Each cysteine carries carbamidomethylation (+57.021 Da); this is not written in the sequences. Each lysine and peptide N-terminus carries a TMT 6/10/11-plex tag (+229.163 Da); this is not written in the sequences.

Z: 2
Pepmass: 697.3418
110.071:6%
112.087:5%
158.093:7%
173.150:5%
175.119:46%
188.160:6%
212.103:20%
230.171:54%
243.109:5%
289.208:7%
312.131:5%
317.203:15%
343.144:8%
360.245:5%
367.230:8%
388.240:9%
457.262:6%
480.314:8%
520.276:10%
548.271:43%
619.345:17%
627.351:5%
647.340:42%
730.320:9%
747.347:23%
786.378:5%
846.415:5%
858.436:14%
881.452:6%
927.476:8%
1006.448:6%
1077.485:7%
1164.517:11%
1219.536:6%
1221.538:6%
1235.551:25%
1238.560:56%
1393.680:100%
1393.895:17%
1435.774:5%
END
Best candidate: SACVPNMTER, confident
Monoisotopic mass: 1392.6693 Da
Error: -0.2 ppm
Share of listed intensity explained: 66%
Bonds covered: 6 of 9
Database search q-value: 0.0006
Measured neutral mass: 1392.669 Da
Identified fragments: 112.087 Imm-R-17, 158.093 y1-17, 175.119 y1, 230.171 tag ion, 289.208 a1, 317.203 b1, 343.144 internal PNM, 360.245 a2, 388.240 b2, 520.276 a3, 548.271 b3, 619.345 a4, 647.340 b4, 730.320 y6-17, 747.347 y6, 846.415 y7, 858.436 b6, 1006.448 y8, 1077.485 y9, 1393.680 prec

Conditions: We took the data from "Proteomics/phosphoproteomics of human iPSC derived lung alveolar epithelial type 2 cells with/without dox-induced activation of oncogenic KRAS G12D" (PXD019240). The sample derives from Homo sapiens. Conditions of this sample: strain: iPSC line with NKX2-1 GFP and SFTPC tdTomato reporters; material: iPSC-derived alveolar epithelial type 2 cells; genotype: doxycycline-inducible KRAS G12D in AAVS1; extract: whole proteome; tmt mix: doxycycline vs vehicle. Proteolysis: trypsin. MS/MS acquired on Q Exactive HF-X. The software merged each recognised isotope cluster into one peak at charge 1.